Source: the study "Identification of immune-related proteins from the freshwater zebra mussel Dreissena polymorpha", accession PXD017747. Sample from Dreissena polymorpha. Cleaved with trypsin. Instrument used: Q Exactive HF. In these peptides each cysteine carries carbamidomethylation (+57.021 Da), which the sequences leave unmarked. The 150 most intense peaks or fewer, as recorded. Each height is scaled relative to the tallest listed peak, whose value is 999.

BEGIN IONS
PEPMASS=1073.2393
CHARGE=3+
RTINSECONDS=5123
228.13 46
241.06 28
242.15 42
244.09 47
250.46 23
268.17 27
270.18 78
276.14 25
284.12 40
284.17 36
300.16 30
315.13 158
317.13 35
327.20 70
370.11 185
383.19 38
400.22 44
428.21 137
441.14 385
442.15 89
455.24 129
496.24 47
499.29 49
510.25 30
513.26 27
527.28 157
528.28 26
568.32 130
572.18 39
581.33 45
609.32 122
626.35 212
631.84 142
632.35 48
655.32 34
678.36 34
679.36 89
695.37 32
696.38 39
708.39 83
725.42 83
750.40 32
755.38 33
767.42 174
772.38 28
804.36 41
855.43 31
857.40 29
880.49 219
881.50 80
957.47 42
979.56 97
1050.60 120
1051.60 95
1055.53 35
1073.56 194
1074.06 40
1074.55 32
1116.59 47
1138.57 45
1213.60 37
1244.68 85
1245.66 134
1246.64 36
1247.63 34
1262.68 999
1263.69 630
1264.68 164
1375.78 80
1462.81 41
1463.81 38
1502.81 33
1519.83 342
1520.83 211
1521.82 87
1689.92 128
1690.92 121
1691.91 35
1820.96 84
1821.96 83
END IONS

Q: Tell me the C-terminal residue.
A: Lysine, written K.

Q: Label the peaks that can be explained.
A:
  284.17 y2
  455.24 y4
  568.32 y5
  696.38 y6
  767.42 y7
  880.49 y8
  979.56 y9
  1050.60 y10
  1262.68 y12
  631.84 y12^2
  1375.78 y13
  1462.81 y14
  1519.83 y15
  1689.92 y17
  1820.96 y18
  270.18 b3
  513.26 b5
  626.35 b6
  725.42 b7
  1055.53 b11
  679.36 y6-NH3
  750.40 y7-NH3
  1244.68 y12-H2O
  1245.66 y12-NH3
  1502.81 y15-NH3
  496.24 b5-NH3
  609.32 b6-NH3
  708.39 b7-NH3
  1138.57 b12-H2O
  228.13 NL internal
  242.15 LQ internal
  244.09 EN internal
  284.12 PDA internal
  315.13 AEN internal
  317.13 QMG internal
  327.20 NLV internal
  383.19 PDAV internal
  428.21 AENL internal
  632.35 y12^2 iso1
  881.50 y8 iso1
  1263.69 y12 iso1
  1463.81 y14 iso1
  1520.83 y15 iso1
  1690.92 y17 iso1
  1691.91 y17 iso2
  1821.96 y18 iso1

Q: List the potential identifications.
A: VVAENLVSDGATLQMGIGSIPDAVLAQLGNHK
Conf.: 99%

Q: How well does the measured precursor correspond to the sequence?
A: Theoretical m/z = 1073.2344, thus error = +4.6 ppm.